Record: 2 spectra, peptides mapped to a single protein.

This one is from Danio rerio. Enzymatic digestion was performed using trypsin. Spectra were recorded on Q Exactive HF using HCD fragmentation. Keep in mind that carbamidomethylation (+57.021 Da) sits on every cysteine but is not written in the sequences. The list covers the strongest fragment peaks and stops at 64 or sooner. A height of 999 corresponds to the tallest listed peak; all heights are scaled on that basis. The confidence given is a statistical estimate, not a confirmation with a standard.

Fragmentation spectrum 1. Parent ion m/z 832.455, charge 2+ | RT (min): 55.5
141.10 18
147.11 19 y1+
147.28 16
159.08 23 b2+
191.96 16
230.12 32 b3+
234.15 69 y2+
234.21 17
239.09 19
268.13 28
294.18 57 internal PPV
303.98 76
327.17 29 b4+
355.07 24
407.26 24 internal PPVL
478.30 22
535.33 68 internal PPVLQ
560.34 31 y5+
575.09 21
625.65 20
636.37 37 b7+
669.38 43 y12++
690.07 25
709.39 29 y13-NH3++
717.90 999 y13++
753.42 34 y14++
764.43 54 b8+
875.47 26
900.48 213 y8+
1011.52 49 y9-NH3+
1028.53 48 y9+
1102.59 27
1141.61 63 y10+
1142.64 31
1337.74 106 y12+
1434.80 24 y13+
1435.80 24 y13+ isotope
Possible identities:
- SAAPPVLQPQDVQVSK, 0.99

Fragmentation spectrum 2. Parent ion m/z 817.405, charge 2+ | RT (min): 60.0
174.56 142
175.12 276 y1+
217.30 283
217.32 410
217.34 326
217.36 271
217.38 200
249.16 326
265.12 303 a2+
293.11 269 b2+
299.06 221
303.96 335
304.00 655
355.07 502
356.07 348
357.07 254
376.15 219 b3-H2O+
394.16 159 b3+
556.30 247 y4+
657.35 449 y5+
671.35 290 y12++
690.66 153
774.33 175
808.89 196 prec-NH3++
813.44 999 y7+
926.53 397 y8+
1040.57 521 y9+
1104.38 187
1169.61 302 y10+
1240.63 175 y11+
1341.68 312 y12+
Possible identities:
- YETAENLGVTHMLR, 0.99

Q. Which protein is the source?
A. Ubiquinol-cytochrome c reductase core protein 2a (uqcrc2a, F1QJE0).

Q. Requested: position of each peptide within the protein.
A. SAAPPVLQPQDVQVSK (34-49), YETAENLGVTHMLR (78-91).

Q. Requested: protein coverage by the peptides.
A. The sequence coverage is 30 of 460 residues, equal to 7%.